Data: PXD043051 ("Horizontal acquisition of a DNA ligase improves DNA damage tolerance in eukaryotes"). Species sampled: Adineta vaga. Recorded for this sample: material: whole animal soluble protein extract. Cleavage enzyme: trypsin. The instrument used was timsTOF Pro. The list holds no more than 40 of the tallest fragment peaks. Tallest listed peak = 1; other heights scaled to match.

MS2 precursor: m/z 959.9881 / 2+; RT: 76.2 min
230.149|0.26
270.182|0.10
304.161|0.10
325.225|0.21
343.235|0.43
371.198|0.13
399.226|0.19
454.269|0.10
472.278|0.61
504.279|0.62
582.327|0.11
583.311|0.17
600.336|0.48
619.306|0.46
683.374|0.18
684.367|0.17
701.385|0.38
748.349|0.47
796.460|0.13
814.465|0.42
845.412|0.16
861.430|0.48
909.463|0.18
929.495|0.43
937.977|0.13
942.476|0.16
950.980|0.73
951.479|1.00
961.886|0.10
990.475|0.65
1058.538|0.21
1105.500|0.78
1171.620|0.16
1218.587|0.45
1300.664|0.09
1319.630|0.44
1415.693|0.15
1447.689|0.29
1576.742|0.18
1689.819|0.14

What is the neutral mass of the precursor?
The expression (m/z − 1.00728) × 2 evaluates to 1917.962 Da.

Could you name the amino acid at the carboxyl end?
It is arginine (R).

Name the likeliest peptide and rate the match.
TKLEQTLDELEDSLER (99%)

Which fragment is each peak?
304.161 y2, 504.279 y4, 619.306 y5, 748.349 y6, 861.430 y7, 990.475 y8, 1105.500 y9, 1218.587 y10, 1319.630 y11, 1447.689 y12, 1576.742 y13, 1689.819 y14, 845.412 y14++, 909.463 y15++, 230.149 b2, 343.235 b3, 472.278 b4, 600.336 b5, 701.385 b6, 814.465 b7, 929.495 b8, 1058.538 b9, 1171.620 b10, 1300.664 b11, 1415.693 b12, 325.225 b3-H2O, 454.269 b4-H2O, 582.327 b5-H2O, 583.311 b5-NH3, 683.374 b6-H2O, 796.460 b7-H2O, 950.980 p-H2O++, 951.479 p-NH3++

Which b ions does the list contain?
b2, b3, b4, b5, b6, b7, b8, b9, b10, b11 and b12.